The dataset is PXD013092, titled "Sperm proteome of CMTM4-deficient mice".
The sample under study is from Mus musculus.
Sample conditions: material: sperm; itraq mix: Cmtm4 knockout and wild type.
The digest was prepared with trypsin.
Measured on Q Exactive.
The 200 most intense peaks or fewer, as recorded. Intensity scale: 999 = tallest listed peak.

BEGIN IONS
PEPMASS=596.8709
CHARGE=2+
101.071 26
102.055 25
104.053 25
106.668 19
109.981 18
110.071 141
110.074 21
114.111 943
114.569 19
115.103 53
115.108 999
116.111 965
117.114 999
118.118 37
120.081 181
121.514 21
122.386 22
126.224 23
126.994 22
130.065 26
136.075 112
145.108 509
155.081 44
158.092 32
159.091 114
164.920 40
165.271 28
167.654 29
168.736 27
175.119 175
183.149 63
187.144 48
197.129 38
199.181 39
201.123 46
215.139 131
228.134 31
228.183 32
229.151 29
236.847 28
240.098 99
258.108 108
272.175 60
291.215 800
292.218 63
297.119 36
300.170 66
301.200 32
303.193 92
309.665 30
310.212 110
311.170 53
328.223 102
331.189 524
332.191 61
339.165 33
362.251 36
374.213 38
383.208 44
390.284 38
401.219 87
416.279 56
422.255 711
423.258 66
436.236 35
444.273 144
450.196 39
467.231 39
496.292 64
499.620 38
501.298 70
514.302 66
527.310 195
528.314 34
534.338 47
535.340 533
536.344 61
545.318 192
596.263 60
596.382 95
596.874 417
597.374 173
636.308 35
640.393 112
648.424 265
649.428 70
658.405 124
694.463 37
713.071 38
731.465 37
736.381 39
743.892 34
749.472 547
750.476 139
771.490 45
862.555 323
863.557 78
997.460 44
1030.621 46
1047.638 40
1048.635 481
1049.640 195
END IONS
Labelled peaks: M immonium 104.05; reporter 114.11; reporter 115.10; reporter 115.11; reporter 116.11; reporter 117.11; reporter isotope 118.12; whole tag 145.11; W immonium 159.09; IT-CO internal 187.14; IT-H2O internal 197.13; IT internal 215.14; y1 291.22; y1 isotope 292.22; a1 303.19; ITL-H2O internal 310.21; ITL internal 328.22; b1 331.19; b1 isotope 332.19; a2 416.28; y2 422.26; y2 isotope 423.26; b2 444.27; b3-H2O 527.31; b3-H2O isotope 528.31; y3 535.34; y3 isotope 536.34; b3 545.32; prec++ 596.87; prec++ isotope 597.37; b4-H2O 640.39; y4 648.42; y4 isotope 649.43; b4 658.41; y5-H2O 731.47; y5 749.47; y5 isotope 750.48; b5 771.49; y6 862.56; y6 isotope 863.56
Best candidate: (itraq4)-WITLLMK(itraq4)
Reliability: almost certain, 99%
Modifications: an iTRAQ 4-plex tag on the N-terminus and an iTRAQ 4-plex tag on K7
Chemical formula: C52[13C]6H97N11[15N]2O11S
Calculated mass: 1191.7293 Da
Explained intensity: 75%
Bonds covered: 6 of 6